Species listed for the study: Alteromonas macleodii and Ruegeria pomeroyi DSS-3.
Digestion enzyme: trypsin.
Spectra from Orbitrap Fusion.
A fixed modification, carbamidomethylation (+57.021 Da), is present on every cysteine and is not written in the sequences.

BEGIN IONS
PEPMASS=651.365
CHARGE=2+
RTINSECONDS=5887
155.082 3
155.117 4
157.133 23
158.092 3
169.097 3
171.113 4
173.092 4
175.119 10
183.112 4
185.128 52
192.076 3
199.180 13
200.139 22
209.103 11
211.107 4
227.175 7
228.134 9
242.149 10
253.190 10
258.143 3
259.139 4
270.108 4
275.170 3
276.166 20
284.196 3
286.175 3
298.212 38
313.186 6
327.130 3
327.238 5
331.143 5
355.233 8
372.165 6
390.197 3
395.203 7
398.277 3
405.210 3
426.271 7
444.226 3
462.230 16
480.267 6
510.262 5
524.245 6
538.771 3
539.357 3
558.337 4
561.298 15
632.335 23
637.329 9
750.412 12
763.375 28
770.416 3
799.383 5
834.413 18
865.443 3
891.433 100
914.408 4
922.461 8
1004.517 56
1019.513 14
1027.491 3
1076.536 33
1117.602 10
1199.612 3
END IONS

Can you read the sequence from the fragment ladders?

Converting the precursor at m/z 651.365 (2+) to neutral mass gives 1300.715 Da.

The y ions, taken from the C-terminus, build up from water plus a proton (19.018):
y1 175.119: +156.101 = R
y2 276.166: +101.047 = T
y3 405.210: +129.044 = E
y4 462.230: +57.020 = G
y5 561.298: +99.068 = V
y6 632.335: +71.037 = A
y7 763.375: +131.040 = M
y8 834.413: +71.038 = A
y9 891.433: +57.020 = G
y10 1004.517: +113.084 = L/I
y11 1117.602: +113.085 = L/I
MH+ exceeds the last y ion by 184.12, corresponding to maybe A + L/I; order not shown

b ladder, read from the N-terminal end, beginning with a proton (1.007):
b2 185.128: +184.121 = maybe A + L/I; order not shown
b3 298.212: +113.084 = L/I
b(n) 539.357: +241.145 = maybe L/I + Q; order not shown

Combined: [184.121 Da]LLGAMAVGETR. These steps give only the mass of each gap. Read L as L or I.

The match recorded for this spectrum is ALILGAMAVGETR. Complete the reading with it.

AL weighs 184.121, for the gap of 184.121.
The peptide's calculated mass is 1300.717 Da.

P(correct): 0.99
Peak labels:
| m/z | ion |
|---|---|
| 891.433 | y(9) |
| 1004.517 | y(10) |
| 185.128 | b(2) |
| 298.212 | b(3) |
| 763.375 | y(7) |
| 157.133 | a(2) |
| 632.335 | y(6) |
| 276.166 | y(2) |
| 834.413 | y(8) |
| 462.230 | y(4) |
| 561.298 | y(5) |
| 199.180 | internal-LI-CO |
| 175.119 | y(1) |
| 242.149 | internal-LGA |
| 1117.602 | y(11) |
| 355.233 | internal-ILGA |
| 227.175 | internal-LI |
| 331.143 | internal-GAMA |
| 171.113 | internal-LG |
| 259.139 | y(2)-NH3 |
| 284.196 | internal-ILG |
| 405.210 | y(3) |
| 158.092 | y(1)-NH3 |
| 539.357 | b(6) |
Further peaks fit a co-eluting peptide: NIGPGDLLEYGR (2+, m/z 652.33): b(2) 228.134, y(3) 395.203, y(4) 524.245, y(5) 637.329, y(6) 750.412, y(7) 865.443, y(8) 922.461, y(9) 1019.513, y(10) 1076.536